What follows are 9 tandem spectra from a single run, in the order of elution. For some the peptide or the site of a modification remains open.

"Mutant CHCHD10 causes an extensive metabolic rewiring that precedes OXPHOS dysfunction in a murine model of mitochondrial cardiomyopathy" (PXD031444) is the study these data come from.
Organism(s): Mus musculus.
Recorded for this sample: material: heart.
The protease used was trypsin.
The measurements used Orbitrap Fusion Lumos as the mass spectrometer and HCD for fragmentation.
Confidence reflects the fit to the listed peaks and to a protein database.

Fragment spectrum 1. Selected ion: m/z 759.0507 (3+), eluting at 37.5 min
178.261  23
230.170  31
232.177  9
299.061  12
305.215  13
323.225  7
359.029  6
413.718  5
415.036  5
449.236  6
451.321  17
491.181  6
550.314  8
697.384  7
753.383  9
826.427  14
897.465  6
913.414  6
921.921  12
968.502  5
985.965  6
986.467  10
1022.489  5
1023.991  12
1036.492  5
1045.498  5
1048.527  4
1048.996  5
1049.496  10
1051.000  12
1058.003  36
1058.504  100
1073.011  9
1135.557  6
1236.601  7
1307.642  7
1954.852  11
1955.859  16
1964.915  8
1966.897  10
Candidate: [+304.2071]-GTSFEAAATSGGSASSEK[+304.2071], carrying a sodium ion in place of a proton (+21.982 Da) at an undetermined site (prob. 90%)
Source protein: Electron transfer flavoprotein subunit alpha, mitochondrial (Etfa, Q99LC5)
Labelled peaks: {"305.215": "whole tag", "451.321": "y1", "550.314": "b3", "697.384": "b4", "826.427": "b5", "897.465": "b6", "968.502": "b7", "1048.527": "y8", "1135.557": "y9", "1236.601": "y10", "1307.642": "y11"}

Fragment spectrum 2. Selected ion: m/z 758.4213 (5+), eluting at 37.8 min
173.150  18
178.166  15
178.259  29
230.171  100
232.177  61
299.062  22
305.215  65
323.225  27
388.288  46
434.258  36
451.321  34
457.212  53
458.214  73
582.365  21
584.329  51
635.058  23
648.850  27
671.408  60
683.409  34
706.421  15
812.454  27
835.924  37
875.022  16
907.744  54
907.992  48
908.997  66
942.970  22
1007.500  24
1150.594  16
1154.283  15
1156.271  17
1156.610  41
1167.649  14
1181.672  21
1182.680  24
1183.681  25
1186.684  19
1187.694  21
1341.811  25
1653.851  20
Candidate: [+304.2071]-EGK[+304.2071]EDEASTDVDEK[+304.2071]PK[+304.2071]ETMK[+304.2071] as its M+1 isotope (prob. 99%)
Source protein: Monocarboxylate transporter 1 (Slc16a1, P53986); Residues the ladder does not order: G2-D5, A7-D10, V11-D12, P15-K16
Labelled peaks: {"305.215": "whole tag", "434.258": "b1", "451.321": "y1", "582.365": "y2", "584.329": "b5(2+)", "635.058": "y8(3+)", "648.850": "b6(2+)", "671.408": "y6(2+)", "683.409": "y3", "706.421": "y10(3+)", "812.454": "y4", "835.924": "b10(2+)", "942.970": "b12(2+)", "1007.500": "b13(2+)", "1167.649": "b5", "1341.811": "y6"}

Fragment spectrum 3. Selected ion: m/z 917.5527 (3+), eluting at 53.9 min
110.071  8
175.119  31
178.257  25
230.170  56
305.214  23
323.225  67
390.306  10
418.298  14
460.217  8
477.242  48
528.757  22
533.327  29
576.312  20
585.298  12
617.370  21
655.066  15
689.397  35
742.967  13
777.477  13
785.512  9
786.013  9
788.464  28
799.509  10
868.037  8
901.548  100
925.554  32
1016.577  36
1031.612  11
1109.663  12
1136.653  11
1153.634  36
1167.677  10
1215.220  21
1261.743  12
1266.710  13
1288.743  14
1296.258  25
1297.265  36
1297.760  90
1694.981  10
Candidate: [+304.2071]-M[+15.9949]D[-18.0106]K[+304.2071]AK[+304.2071]IHDIVLVGGSTR (prob. 90%)
Residues the ladder does not order: M1-K5, G13-T16
Labelled peaks: {"110.071": "imm H", "175.119": "y1", "305.214": "whole tag", "460.217": "y5-NH3", "477.242": "y5", "576.312": "y6", "689.397": "y7", "742.967": "b5(2+)", "788.464": "y8", "799.509": "b6(2+)", "868.037": "b7(2+)", "901.548": "y9", "925.554": "b8(2+)", "1016.577": "y10", "1031.612": "b10(2+)", "1153.634": "y11", "1266.710": "y12", "1288.743": "b16(2+)"}

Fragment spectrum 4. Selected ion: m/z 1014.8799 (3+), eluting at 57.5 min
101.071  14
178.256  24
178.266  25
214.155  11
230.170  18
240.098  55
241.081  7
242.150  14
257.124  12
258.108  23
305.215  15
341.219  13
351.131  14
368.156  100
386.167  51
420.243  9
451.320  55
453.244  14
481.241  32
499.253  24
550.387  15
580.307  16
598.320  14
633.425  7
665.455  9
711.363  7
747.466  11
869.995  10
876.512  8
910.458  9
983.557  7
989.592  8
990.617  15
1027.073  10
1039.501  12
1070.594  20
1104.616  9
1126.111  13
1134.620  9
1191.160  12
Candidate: EQQIVIQSSGGLSK[+304.2071]DDIENM[+15.9949]VK[+304.2071] (prob. 90%)
Source protein: Stress-70 protein, mitochondrial (Hspa9, P38647); Residues the ladder does not order: E1-Q2, I6-M20
Labelled peaks: {"101.071": "imm Q", "214.155": "int(QI-CO)", "240.098": "b2-H2O", "241.081": "b2-NH3", "242.150": "int(QI)", "257.124": "int(QQ)", "258.108": "b2", "305.215": "whole tag", "341.219": "int(QIV)", "368.156": "b3-H2O", "386.167": "b3", "451.320": "y1", "481.241": "b4-H2O", "499.253": "b4", "550.387": "y2", "580.307": "b5-H2O", "598.320": "b5", "633.425": "y3-CH4SO", "747.466": "y4-CH4SO", "876.512": "y5-CH4SO", "989.592": "y6-CH4SO", "1104.616": "y7-CH4SO"}

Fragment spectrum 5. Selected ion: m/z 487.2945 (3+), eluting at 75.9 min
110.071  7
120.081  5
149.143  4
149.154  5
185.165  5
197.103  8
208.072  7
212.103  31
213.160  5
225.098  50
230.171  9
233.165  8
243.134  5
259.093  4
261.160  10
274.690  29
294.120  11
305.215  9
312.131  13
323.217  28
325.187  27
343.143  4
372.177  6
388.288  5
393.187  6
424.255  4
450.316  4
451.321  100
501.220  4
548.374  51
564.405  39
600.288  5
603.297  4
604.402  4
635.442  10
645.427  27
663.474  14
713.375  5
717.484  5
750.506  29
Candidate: LFMPNLVPPK[+304.2071] (prob. 99%)
Source protein: Troponin T, cardiac muscle (Tnnt2, P50752); Residues the ladder does not order: L1-F2, M3-N5, L6-V7
Labelled peaks: {"120.081": "imm F", "185.165": "int(LV-CO)", "212.103": "int(PN)", "213.160": "int(LV)", "233.165": "a2", "261.160": "b2", "274.690": "y2(2+)", "305.215": "whole tag", "323.217": "y3(2+)", "325.187": "int(PNL)", "343.143": "int(MPN)", "424.255": "int(PNLV)", "451.321": "y1", "548.374": "y2", "603.297": "b5", "645.427": "y3"}

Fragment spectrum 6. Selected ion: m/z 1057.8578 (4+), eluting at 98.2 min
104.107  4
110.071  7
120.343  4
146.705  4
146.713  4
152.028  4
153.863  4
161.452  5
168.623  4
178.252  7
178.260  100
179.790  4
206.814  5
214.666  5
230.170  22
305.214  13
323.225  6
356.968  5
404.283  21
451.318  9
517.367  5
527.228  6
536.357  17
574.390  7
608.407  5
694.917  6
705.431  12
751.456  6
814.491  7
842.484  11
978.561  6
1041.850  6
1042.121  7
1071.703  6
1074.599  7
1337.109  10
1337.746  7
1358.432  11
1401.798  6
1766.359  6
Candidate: [+304.2071]-VIGMHYFSPVDK[+304.2071]M[+15.9949]QLLEIITTDK[+304.2071]TSK[+304.2071] as its M+1 isotope (prob. 75%); or [+304.2071]-VIGMHYFSP[+15.9949]VDK[+304.2071]MQLLEIITTDK[+304.2071]TSK[+304.2071] as its M+1 isotope (prob. 10%)
Source protein: Trifunctional enzyme subunit alpha, mitochondrial (Hadha, Q8BMS1)
Labelled peaks, taking the likeliest candidate: {"110.071": "imm H", "305.214": "whole tag", "404.283": "b1", "451.318": "y1", "517.367": "b2", "536.357": "y4(2+)", "574.390": "b3", "694.917": "y7(2+)", "705.431": "b4", "751.456": "y8(2+)", "814.491": "a5", "842.484": "b5", "1071.703": "y4"}

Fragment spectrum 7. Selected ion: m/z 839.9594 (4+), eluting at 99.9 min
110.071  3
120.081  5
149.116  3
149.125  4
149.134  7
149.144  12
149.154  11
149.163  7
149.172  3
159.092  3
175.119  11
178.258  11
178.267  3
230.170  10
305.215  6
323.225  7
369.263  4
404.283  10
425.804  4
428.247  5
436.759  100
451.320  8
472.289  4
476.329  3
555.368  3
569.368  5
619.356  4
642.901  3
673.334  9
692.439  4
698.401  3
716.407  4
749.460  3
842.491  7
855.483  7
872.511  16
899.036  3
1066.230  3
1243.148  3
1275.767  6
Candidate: [+304.2071]-K[+304.2071]LTWFVNEGLVDGWDDPRFPTVR as its M+1 isotope (prob. 99%)
Source protein: Bifunctional glutamate/proline--tRNA ligase (Eprs1, Q8CGC7); Residues the ladder does not order: E8-G9, V11-D12, G13-D16, P17-R18, P20-V22
Labelled peaks: {"120.081": "imm F", "159.092": "imm W", "175.119": "y1", "305.215": "whole tag", "369.263": "b1(2+)", "425.804": "b2(2+)", "428.247": "y7-NH3(2+)", "436.759": "y7(2+)", "472.289": "y4", "476.329": "b3(2+)", "569.368": "b4(2+)", "619.356": "y5", "642.901": "b5(2+)", "673.334": "y11(2+)", "692.439": "b6(2+)", "698.401": "int(PRFPTV)", "749.460": "b7(2+)", "842.491": "b9(2+)", "855.483": "y7-NH3", "872.511": "y7", "899.036": "b10(2+)"}

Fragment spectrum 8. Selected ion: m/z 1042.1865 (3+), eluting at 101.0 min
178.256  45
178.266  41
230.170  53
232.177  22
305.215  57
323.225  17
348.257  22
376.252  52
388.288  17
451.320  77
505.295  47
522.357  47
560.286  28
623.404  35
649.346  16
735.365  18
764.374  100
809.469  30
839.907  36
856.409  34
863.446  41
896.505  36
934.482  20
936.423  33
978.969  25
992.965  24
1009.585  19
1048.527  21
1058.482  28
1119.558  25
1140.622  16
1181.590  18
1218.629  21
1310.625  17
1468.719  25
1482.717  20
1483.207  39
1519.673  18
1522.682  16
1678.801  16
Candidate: [+304.2071]-AEGSDVANAVLDGADC[+57.0215]IMLSGETAK[+304.2071], carrying a sodium ion in place of a proton (+21.982 Da) at an undetermined site (prob. 90%)
Source protein: Pyruvate kinase PKM (Pkm, P52480)
Labelled peaks: {"305.215": "whole tag", "348.257": "a1", "376.252": "b1", "451.320": "y1", "505.295": "b2", "522.357": "y2", "623.404": "y3", "649.346": "b4", "764.374": "b5", "809.469": "y5", "863.446": "b6", "896.505": "y6", "934.482": "b7", "1009.585": "y7", "1048.527": "b8", "1119.558": "b9", "1140.622": "y8", "1218.629": "b10", "1310.625": "y23(2+)", "1468.719": "b12"}

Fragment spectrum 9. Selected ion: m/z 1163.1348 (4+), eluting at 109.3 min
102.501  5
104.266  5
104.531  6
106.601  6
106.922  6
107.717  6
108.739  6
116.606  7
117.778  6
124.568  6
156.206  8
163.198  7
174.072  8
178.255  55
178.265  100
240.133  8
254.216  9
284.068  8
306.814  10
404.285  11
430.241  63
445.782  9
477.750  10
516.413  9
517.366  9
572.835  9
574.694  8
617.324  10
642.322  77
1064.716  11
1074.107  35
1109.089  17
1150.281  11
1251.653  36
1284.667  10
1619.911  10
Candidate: [+304.2071]-VLTPTQVMNRPSSISWDGLDPGK[+304.2071]LYTLVLTDPDAPSR as its M+1 isotope (prob. 60%)
Labelled peaks: {"404.285": "b1", "430.241": "y4", "517.366": "b2", "642.322": "y6", "1074.107": "y17(2+)", "1109.089": "b17(2+)", "1251.653": "b20(2+)"}